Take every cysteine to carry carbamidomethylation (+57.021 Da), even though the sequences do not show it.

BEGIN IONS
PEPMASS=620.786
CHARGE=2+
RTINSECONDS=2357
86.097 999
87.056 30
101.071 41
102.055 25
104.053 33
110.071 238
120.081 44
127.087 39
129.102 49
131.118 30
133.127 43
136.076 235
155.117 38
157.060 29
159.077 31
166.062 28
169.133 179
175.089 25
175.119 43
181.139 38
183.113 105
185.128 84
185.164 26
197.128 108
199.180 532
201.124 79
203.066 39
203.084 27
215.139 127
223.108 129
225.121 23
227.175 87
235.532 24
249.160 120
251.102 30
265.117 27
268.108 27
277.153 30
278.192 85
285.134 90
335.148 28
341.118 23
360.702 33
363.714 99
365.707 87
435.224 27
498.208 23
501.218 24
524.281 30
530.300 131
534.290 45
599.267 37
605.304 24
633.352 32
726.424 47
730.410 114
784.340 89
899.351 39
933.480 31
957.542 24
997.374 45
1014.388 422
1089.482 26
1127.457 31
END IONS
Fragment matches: 175.119 is y1 +R; 335.148 is y2 +C; 498.208 is y3 +Y; 599.267 is y4 +T; 784.340 is y6 +NA; 899.351 is y7 +D; 1014.388 is y8 +N[+0.9840]; 1127.457 is y9 +I; 227.175 is b2 +II; 997.374 is y8-NH3; 199.180 is a2; 265.117 is internal TY; 86.097 is imm L/I; 87.056 is imm N; 136.076 is imm Y
Call: IIN[+0.9840]DNATYCR (confidence 99%)
PTMs: deamidation on N3
Monoisotopic mass: 1239.5554 Da
Share of listed intensity explained: 48%
Organism: Homo sapiens

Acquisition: Sample source (organism): Homo sapiens. Sample details: material: cultured cells; fraction: HILIC fraction 9. Digestion protease: trypsin. Method used for fragmentation: HCD.